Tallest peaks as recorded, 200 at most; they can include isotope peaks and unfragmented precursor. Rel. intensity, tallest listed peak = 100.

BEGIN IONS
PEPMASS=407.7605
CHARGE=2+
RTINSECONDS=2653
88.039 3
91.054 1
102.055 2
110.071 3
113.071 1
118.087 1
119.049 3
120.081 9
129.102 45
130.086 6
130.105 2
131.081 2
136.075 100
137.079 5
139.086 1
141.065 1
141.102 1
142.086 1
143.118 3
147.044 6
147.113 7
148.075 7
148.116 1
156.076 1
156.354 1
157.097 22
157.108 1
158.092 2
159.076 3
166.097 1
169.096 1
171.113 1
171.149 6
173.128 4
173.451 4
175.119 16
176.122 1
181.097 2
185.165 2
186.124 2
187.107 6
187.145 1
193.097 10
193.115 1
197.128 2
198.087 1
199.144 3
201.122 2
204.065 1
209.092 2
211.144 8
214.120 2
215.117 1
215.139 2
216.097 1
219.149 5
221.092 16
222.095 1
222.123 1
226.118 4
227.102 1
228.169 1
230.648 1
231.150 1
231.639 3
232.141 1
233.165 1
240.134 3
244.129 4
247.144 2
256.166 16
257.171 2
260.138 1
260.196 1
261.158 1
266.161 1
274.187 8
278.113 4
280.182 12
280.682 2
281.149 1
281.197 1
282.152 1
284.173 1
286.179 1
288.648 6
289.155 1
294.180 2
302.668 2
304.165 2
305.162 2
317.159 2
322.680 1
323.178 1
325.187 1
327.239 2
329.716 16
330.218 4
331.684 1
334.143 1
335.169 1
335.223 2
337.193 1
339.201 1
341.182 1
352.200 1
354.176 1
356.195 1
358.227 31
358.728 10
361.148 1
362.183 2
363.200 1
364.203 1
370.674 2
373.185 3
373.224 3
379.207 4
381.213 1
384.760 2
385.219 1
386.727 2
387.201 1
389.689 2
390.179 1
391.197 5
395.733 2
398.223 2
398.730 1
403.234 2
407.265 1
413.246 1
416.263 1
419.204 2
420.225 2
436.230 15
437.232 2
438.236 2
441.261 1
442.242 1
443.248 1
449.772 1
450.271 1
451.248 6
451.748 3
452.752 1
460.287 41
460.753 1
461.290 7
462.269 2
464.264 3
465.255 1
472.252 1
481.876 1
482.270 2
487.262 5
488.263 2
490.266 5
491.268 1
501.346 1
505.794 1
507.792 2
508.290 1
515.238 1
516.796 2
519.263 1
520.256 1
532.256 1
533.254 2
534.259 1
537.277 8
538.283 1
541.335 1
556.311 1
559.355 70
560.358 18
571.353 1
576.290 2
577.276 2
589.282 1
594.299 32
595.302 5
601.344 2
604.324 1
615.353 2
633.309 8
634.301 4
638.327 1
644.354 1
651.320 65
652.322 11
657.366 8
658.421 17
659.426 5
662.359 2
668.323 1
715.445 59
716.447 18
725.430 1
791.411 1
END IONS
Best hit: VGVVK[Carboxymethyl]VR 0.75
Assignments: 175.119 [y1]; 274.187 [y2]; 460.287 [y3]; 559.355 [y4]; 280.182 [y4^2]; 658.421 [y5]; 329.716 [y5^2]; 715.445 [y6]; 358.227 [y6^2]; 157.097 [b2]; 256.166 [b3]; 541.335 [b5]; 157.108 [y1-H2O]; 158.092 [y1-NH3]; 139.086 [b2-H2O]; 129.102 [a2]; 228.169 [a3]; 171.149 [VV-CO internal]; 199.144 [VV internal]; 130.105 [a2 iso1]; 176.122 [y1 iso1]; 257.171 [b3 iso1]; 280.682 [y4^2 iso1]; 330.218 [y5^2 iso1]; 358.728 [y6^2 iso1]; 461.290 [y3 iso1]; 560.358 [y4 iso1]; 659.426 [y5 iso1]; 716.447 [y6 iso1]

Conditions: Study of urolithin metabolism by gut Enterocloster species. Cultures of E. asparagiformis, E. citroniae and E. pacaense were treated with urolithin M6 or DMSO vehicle, and untargeted proteomics was used to find proteins induced by the urolithin, leading to a 10-hydroxy urolithin dehydroxylase operon (uxd). Experimental condition: material: cell lysate; treatment: vehicle (DMSO); time: 4 h. Enzyme: trypsin. The mass spectrometer was Orbitrap Fusion.